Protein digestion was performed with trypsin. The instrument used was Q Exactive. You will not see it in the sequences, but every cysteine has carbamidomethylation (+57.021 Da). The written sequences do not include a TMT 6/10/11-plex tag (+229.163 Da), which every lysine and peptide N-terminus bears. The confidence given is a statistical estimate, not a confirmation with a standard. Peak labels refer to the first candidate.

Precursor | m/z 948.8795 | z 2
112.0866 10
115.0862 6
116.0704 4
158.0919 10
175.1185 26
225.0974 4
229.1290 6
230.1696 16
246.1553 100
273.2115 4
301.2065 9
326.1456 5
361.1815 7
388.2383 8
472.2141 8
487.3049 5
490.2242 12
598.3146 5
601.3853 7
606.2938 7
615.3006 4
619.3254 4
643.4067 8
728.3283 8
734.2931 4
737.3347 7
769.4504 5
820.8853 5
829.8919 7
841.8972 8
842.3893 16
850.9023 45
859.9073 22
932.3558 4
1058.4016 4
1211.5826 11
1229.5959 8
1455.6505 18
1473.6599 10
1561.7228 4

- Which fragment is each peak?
  175.1185 y1 +R, 246.1553 y2 +A, 361.1815 y3 +D, 490.2242 y4 +E, 734.2931 y6 +ED, 301.2065 b1 +A, 388.2383 b2 +S, 487.3049 b3 +V, 643.4067 b4 +R, 158.0919 y1-NH3, 229.1290 y2-NH3, 472.2141 y4-H2O, 932.3558 y8-H3PO4, 769.4504 b6-H3PO4, 273.2115 a1, 112.0866 imm. R-NH3, 230.1696 tag ion

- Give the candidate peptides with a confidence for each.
  ASVRGS(+79.97)S(+79.97)EEDEDAR, probability 99%

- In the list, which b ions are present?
  b1, b2, b3 and b4.